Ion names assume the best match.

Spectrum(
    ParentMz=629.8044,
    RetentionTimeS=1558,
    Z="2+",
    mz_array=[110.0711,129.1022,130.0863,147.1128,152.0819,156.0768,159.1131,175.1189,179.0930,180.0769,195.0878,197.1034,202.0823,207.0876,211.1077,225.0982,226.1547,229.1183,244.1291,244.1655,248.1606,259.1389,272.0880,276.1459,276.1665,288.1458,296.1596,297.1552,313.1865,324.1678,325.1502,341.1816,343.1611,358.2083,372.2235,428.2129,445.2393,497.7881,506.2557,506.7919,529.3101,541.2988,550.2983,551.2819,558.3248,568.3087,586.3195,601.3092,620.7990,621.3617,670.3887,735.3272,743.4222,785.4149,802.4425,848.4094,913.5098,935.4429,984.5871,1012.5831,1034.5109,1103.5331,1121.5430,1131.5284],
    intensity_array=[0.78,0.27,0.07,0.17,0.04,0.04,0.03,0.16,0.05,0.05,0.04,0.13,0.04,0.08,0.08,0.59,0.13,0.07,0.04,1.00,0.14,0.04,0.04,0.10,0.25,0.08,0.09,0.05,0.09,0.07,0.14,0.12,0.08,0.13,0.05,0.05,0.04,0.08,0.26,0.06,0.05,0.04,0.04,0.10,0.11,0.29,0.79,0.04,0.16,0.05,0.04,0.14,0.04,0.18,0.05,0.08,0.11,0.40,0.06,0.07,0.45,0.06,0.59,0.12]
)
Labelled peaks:
| m/z | ion |
|---|---|
| 175.12 | y1 +R |
| 276.17 | y2 +T |
| 506.26 | y4 +TE |
| 735.33 | y6 +ND |
| 848.41 | y7 +L |
| 935.44 | y8 +S |
| 1034.51 | y9 +V |
| 1121.54 | y10 +S |
| 225.10 | b2 +HS |
| 324.17 | b3 +V |
| 259.14 | y2-NH3 |
| 1103.53 | y10-H2O |
| 207.09 | b2-H2O |
| 197.10 | a2 |
| 620.80 | p-H2O^2+ |
| 343.16 | int LND |
| 110.07 | immonium H |
Potential peptides: {"HSVSLNDTETR": "confident, 99%"}
Formula: C50H83N17O21
Cleavages seen: 8 of 10
Protein: Vesicle-associated membrane protein-associated protein A (VAPA, Q9P0L0)
Position in protein: 163-173
Residues the ladder does not order: N6-D7, T8-E9

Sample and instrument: Sample source (organism): Homo sapiens. Sample conditions: clinical group: histologically normal; time: adult; material: frontal cortex; extract: basic reversed-phase peptide fractionation; method: basic reversed-phase fractionation, LTQ Orbitrap Elite; fraction: 12. Frag. method: HCD.